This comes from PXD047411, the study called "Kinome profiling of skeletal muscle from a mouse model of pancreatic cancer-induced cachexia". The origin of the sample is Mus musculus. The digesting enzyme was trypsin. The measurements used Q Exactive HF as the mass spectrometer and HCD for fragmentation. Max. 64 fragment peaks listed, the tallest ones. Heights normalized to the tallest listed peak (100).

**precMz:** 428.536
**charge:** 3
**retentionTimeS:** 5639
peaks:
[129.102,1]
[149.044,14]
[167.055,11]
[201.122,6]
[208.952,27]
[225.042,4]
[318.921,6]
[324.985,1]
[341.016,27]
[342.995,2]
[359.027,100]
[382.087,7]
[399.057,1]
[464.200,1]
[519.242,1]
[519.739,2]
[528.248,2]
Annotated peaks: no ion series assigned
Likeliest peptide: no peptide assigned
Neutral mass: 1282.586 Da